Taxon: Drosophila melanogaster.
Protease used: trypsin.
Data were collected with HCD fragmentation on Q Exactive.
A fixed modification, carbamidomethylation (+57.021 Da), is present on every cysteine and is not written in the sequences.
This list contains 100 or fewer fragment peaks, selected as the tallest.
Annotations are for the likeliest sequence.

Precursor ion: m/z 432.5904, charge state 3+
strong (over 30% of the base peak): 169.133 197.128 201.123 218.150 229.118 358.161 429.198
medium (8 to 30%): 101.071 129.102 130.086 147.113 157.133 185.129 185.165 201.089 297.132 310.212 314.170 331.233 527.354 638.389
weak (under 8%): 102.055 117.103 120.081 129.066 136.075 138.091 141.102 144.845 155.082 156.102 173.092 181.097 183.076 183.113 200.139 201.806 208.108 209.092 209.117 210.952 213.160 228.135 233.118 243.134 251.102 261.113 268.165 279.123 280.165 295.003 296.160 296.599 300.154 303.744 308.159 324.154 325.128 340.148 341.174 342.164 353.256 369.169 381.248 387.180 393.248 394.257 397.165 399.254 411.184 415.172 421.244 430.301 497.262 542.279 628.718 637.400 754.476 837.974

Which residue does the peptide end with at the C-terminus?
Residue: lysine (K).

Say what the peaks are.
[(147.113, "y1 +K"), (218.150, "y2 +A"), (331.233, "y3 +I"), (430.301, "y4 +V"), (527.354, "y5 +P"), (754.476, "y7 +VQ"), (229.118, "b2 +DL"), (358.161, "b3 +E"), (429.198, "b4 +A"), (542.279, "b5 +I"), (129.102, "y1-H2O"), (130.086, "y1-NH3"), (200.139, "y2-H2O"), (638.389, "y6-NH3"), (340.148, "b3-H2O"), (411.184, "b4-H2O"), (201.123, "a2"), (157.133, "internal AI-CO"), (169.133, "internal PV-CO"), (185.129, "internal AI"), (185.165, "internal IV-CO"), (197.128, "internal PV"), (213.160, "internal IV"), (228.135, "internal VQ"), (243.134, "internal LE"), (296.160, "internal LEA-H2O"), (310.212, "internal PVI"), (314.170, "internal LEA"), (381.248, "internal PVIA"), (101.071, "Q immonium"), (102.055, "E immonium")]

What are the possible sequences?
DLEAIVQPVIAK (confident)